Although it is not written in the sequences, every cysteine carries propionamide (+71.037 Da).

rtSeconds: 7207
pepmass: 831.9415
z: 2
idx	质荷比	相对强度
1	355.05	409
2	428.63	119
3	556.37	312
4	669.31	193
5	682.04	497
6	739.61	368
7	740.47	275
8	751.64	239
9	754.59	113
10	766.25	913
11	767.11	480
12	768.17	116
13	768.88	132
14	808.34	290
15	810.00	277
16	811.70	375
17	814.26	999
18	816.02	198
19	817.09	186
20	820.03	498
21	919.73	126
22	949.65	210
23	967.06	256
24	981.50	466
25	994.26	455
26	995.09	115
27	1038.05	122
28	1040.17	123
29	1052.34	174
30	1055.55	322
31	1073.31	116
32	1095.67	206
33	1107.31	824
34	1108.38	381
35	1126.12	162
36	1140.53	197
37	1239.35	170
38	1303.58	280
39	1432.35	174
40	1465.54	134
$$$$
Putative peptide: VYNFSAGPSALPVEVL 0.99
PTMs: none; Molecular formula: C78H119N17O23; Mass error: +1.2 ppm; Share of listed intensity explained: 33%; Bonds covered: 5 of 15; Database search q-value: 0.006; Organism: Eubacterium maltosivorans; Peptide ends: one end was not made by the enzyme
Assignments:
  556.37 y5
  669.31 y6
  682.04 b6
  808.34 a8
  981.50 y10
  994.26 b10
  995.09 b10 M+1
  1052.34 y11
  1107.31 b11
  1108.38 b11 M+1
  1303.58 b13

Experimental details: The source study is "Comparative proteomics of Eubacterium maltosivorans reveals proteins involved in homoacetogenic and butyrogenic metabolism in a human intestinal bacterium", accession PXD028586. The sample comes from Eubacterium maltosivorans. Cells harvested at late exponential phase; in-stage-tip preparation with DTT reduction, acrylamide alkylation, on-tip trypsin digestion on C18 membranes; nanoLC-MS/MS on an LTQ-Orbitrap XL. Sample details: material: cells; time: late exponential phase. Digestion protease: trypsin. The technique used to fragment the peptides was CID. Fragments were measured at unit resolution, so match them within 0.5 m/z.